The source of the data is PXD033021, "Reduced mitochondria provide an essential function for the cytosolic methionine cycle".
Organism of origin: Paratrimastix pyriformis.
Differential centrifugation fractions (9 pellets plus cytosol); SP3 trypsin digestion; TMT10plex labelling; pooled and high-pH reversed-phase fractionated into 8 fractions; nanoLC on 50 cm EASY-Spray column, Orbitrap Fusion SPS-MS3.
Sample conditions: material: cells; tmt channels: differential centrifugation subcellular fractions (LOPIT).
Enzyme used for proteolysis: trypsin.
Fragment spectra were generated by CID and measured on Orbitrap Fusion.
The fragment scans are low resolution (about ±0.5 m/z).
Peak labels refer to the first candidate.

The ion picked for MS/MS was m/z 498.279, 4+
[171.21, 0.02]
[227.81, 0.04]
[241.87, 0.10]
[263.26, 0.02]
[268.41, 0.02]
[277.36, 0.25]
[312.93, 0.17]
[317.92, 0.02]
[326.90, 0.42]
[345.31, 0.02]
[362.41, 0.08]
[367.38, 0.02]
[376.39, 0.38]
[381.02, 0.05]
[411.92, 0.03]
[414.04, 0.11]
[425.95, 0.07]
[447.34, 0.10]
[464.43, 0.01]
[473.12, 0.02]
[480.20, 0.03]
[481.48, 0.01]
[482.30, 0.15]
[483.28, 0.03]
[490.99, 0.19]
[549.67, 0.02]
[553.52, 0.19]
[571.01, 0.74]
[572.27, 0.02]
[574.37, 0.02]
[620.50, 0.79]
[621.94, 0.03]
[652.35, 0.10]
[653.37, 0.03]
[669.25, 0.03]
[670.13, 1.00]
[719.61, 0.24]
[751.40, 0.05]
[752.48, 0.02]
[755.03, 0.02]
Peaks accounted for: 376.39 y1, 574.37 y3, 490.99 y6++, 571.01 y7++, 381.02 y7+++, 620.50 y8++, 414.04 y8+++, 670.13 y9++, 719.61 y10++, 480.20 y10+++, 755.03 y11++, 345.31 b1, 482.30 b2, 241.87 b2++, 553.52 b3, 277.36 b3++, 652.35 b4, 326.90 b4++, 751.40 b5, 425.95 b6++, 621.94 b9-H2O++, 447.34 y5++ or y9+++, 483.28 b2 isotope, 653.37 b4 isotope, 752.48 b5 isotope
Proposed peptide: [+229.1629]-DHAVVVC[+57.0215]SYRPTK[+229.1629]
Conf.: confident, 99%
Competing matches: none in contention
Theoretical neutral mass: 1989.0872 Da
Cleavages seen: 9 of 12
From protein: rRNA 2'-O-methyltransferase fibrillarin (PAPYR_3237, A0ABQ8UQ75)
Protein positions: 295-307
Species: Paratrimastix pyriformis
Measured neutral mass: 1989.087 Da
Order not shown by the fragments: S8-R10, P11-T12